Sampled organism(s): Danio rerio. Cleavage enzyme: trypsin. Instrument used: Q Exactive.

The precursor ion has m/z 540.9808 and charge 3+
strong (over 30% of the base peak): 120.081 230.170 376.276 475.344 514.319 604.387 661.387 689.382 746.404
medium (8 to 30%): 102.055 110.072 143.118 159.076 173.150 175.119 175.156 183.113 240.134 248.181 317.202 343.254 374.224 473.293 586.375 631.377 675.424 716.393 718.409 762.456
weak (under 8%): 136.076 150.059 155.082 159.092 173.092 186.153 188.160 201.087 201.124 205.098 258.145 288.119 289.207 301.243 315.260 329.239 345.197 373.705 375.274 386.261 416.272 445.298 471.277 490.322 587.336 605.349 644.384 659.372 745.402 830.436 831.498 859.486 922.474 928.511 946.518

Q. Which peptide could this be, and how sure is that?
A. [+229.1629]-SGPAFGLSAEVK[+229.1629]
How sure: near certain
Next best: none

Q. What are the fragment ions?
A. 102.055 -> imm(E) | 120.081 -> imm(F) | 155.082 -> internal GP | 159.076 -> internal SA | 173.092 -> internal AE-CO | 183.113 -> internal LS-H2O | 201.087 -> internal AE | 201.124 -> internal LS | 205.098 -> internal FG | 230.170 -> tag ion | 240.134 -> internal GLS-H2O | 258.145 -> internal GLS | 288.119 -> internal SAE | 289.207 -> a1 | 317.202 -> b1 | 374.224 -> b2 | 376.276 -> y1 | 471.277 -> b3 | 475.344 -> y2 | 586.375 -> y3-H2O | 604.387 -> y3 | 661.387 -> a5 | 675.424 -> y4 | 689.382 -> b5 | 718.409 -> a6 | 746.404 -> b6 | 762.456 -> y5 | 831.498 -> a7 | 859.486 -> b7 | 928.511 -> b8-H2O | 946.518 -> b8

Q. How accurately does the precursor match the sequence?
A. The calculated m/z comes out at 540.9836, for an error of -5.1 ppm.

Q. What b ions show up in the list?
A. b1, b2, b3, b5, b6, b7 and b8.

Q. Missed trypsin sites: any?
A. None present.

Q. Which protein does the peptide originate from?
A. Calponin (cnn1b, A0A0R4IGU0), residues 7 to 18.